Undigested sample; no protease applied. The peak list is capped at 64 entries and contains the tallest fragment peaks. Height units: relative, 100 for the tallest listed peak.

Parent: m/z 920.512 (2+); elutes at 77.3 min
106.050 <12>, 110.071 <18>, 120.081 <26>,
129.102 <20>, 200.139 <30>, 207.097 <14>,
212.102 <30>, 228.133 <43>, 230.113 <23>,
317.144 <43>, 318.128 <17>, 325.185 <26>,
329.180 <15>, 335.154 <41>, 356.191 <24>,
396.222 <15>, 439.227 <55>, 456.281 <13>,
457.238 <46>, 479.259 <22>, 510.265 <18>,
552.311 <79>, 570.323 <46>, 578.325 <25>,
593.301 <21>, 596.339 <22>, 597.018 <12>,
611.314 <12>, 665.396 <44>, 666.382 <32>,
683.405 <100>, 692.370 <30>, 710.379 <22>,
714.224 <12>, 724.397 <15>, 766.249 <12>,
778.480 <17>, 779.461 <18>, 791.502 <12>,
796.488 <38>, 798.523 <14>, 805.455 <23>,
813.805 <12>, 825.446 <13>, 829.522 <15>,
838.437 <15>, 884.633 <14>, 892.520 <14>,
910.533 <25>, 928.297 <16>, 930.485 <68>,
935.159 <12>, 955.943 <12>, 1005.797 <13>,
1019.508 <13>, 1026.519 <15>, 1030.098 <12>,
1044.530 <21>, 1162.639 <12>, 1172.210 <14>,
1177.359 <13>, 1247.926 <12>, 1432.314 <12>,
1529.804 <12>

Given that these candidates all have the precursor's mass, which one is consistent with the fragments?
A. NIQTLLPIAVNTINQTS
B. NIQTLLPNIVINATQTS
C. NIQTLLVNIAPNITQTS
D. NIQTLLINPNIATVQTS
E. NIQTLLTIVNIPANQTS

D

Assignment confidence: near certain, 99%
Peak identities:
106.050 → y1
207.097 → y2
335.154 → y3
930.485 → y9
1044.530 → y10
228.133 → b2
356.191 → b3
457.238 → b4
570.323 → b5
683.405 → b6
796.488 → b7
910.533 → b8
317.144 → y3-18
318.128 → y3-17
1026.519 → y10-18
439.227 → b4-18
552.311 → b5-18
665.396 → b6-18
666.382 → b6-17
778.480 → b7-18
779.461 → b7-17
892.520 → b8-18
200.139 → a2
212.102 → internal NP
230.113 → internal QT
325.185 → internal INP
329.180 → internal TVQ
396.222 → internal PNIA
456.281 → internal IQTL
596.339 → internal PNIATV